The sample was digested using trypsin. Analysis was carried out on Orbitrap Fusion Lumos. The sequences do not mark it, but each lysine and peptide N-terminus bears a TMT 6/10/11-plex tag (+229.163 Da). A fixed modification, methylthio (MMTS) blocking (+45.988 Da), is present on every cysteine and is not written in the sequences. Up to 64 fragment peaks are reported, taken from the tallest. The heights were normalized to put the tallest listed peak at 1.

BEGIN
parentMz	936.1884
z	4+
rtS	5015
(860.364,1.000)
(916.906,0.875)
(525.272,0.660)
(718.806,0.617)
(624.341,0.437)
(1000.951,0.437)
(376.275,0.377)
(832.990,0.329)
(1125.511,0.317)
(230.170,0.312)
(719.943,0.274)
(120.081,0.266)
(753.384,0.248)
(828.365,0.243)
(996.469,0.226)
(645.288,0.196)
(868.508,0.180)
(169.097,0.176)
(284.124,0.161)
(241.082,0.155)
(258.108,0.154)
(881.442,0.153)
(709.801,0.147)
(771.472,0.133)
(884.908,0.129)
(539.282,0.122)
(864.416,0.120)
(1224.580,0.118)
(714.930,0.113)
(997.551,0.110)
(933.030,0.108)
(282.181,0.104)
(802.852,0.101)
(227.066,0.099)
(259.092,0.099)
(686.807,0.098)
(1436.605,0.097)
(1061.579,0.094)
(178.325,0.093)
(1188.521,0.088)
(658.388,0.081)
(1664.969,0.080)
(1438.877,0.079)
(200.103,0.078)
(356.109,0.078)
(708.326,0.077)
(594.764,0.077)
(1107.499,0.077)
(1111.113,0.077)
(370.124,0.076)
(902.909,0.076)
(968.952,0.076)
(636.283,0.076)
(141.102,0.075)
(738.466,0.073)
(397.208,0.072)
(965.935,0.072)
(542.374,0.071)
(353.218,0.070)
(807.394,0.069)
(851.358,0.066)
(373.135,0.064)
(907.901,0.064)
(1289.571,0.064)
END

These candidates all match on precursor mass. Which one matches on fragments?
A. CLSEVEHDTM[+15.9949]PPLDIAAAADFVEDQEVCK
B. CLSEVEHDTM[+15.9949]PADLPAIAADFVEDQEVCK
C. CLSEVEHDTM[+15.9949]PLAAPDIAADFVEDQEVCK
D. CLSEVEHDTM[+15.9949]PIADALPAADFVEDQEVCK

Option B. Compare the matched b and y ions: 16 for A, 20 for B, 17 for C and 17 for D.

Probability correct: 99%
Assigned peaks:
- imm(F), 120.081
- internal PA-CO, 141.102
- internal PA, 169.097
- whole tag, 230.170
- internal QE, 258.108
- internal LPA, 282.181
- internal PAD, 284.124
- internal PAIA, 353.218
- internal EDQ, 373.135
- y1+, 376.275
- internal PADL, 397.208
- y2+, 525.272
- internal PAIAAD, 539.282
- b8++, 594.764
- y3+, 624.341
- b9-H2O++, 636.283
- b9++, 645.288
- b4+, 708.326
- b10-H2O++, 709.801
- b10++, 718.806
- y4+, 753.384
- b12++, 802.852
- b5+, 807.394
- b13-H2O++, 851.358
- b13++, 860.364
- y5-NH3+, 864.416
- y5+, 881.442
- b14-H2O++, 907.901
- b14++, 916.906
- y6+, 996.469
- b16++, 1000.951
- y7-H2O+, 1107.499
- y7+, 1125.511
- b8+, 1188.521
- y8+, 1224.580
- b9+, 1289.571
- b10+, 1436.605